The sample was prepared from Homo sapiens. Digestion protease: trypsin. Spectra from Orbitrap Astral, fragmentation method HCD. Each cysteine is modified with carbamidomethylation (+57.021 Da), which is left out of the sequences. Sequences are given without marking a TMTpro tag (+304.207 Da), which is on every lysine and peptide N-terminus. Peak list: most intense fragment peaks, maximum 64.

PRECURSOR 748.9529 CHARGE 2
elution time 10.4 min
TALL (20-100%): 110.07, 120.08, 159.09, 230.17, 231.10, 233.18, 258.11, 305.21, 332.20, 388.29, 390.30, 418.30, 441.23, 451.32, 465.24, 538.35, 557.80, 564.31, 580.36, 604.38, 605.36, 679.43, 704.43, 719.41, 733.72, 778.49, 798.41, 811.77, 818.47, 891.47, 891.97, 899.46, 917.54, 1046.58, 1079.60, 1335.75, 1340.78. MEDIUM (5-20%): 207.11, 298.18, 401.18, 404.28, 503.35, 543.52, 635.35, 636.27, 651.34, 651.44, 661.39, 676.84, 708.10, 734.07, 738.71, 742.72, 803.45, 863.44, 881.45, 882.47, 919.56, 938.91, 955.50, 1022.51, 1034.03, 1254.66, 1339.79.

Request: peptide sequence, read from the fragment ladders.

Given a precursor m/z of 748.9529 and a charge of 2+, the neutral mass equals 1495.891 Da.

y ions read from the C-terminal end; the starting point is water plus a proton (19.018):
y1 451.32: +432.30 = K(+304.21)
y2 580.36: +129.04 = E
y3 679.43: +99.07 = V
y4 778.49: +99.06 = V
y6 1079.60: +301.11 = maybe D + W; order not shown
Step from the last y ion to MH+: 417.30 = L/I with the terminal +304.21

With a proton (1.007) as the starting point, the b ladder from the N-terminus reads:
b1 418.30: +417.29 = L/I with the terminal +304.21
b2 604.38: +186.08 = W
b3 719.41: +115.03 = D
b4 818.47: +99.06 = V
b5 917.54: +99.07 = V
b6 1046.58: +129.04 = E
Last b -> MH+ - H2O (whole peptide): 432.31 = K(+304.21)

It matches IWDVVEK, which is 1495.890 Da by calculation. These steps cannot tell L from I.

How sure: firm, 99%
Annotation:
Imm-W 159.09
intact tag 305.21
a1 390.30
internal WDV 401.18
b1 418.30
y1 451.32
y2 580.36
b2 604.38
y3 679.43
b3 719.41
y4 778.49
b4 818.47
b5 917.54
b6 1046.58
y6 1079.60